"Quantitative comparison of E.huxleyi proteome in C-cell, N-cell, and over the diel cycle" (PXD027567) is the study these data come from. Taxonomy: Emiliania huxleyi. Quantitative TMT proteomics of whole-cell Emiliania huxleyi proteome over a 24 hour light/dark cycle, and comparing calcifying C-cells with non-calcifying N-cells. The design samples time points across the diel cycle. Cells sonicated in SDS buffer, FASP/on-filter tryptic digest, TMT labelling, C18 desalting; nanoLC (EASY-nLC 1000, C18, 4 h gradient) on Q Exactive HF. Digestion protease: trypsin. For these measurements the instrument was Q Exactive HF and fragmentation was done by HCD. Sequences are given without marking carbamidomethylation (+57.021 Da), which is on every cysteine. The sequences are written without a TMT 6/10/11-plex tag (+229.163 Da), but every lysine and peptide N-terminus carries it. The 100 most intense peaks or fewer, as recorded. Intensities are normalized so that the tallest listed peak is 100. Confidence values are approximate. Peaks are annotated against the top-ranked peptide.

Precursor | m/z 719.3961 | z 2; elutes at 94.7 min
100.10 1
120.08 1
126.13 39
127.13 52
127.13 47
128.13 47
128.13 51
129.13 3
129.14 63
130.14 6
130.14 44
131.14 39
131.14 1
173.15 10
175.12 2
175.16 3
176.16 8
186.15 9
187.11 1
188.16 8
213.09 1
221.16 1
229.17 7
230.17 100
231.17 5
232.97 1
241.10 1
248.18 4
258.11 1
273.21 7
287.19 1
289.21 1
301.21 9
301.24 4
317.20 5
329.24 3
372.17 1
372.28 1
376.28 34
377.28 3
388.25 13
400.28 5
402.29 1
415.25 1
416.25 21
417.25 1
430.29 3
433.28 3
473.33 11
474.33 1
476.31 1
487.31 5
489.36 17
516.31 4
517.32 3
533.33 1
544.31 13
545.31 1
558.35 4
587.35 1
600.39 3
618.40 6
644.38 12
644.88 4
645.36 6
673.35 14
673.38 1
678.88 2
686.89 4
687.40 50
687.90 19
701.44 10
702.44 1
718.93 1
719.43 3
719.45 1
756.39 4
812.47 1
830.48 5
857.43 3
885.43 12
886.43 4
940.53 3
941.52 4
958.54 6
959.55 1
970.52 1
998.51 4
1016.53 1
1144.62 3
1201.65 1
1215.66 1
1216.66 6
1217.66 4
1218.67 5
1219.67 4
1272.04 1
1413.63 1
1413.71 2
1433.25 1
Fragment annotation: 376.28: y1 +K | 489.36: y2 +I | 618.40: y3 +E | 416.25: b1 +W | 544.31: b2 +Q | 673.35: b3 +E | 600.39: y3-H2O | 701.44: y4-CH4SO | 830.48: y5-CH4SO | 958.54: y6-CH4SO | 756.39: b4-CH4SO | 885.43: b5-CH4SO | 998.51: b6-CH4SO | 388.25: a1 | 516.31: a2 | 645.36: a3 | 687.40: parent-CH4SO++ | 230.17: tag ion | 126.13: tag reporter | 127.13: tag reporter | 127.13: tag reporter | 128.13: tag reporter | 128.13: tag reporter | 129.13: tag reporter | 129.14: tag reporter | 130.14: tag reporter | 130.14: tag reporter | 131.14: tag reporter | 131.14: tag reporter | 231.17: tag ion M+1 | 377.28: y1 M+1 | 417.25: b1 M+1 | 545.31: b2 M+1 | 687.90: parent-CH4SO++ M+1 | 702.44: y4-CH4SO M+1 | 886.43: b5-CH4SO M+1 | 959.55: y6-CH4SO M+1
Top hit: WQEM[Oxidation]EIK
Probability correct: 0.98
Formula: C59[13C]8H106N12[15N]2O18S
Error: +2.6 ppm
Share of listed intensity explained: 79%
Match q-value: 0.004
Precursor neutral mass: 1436.778 Da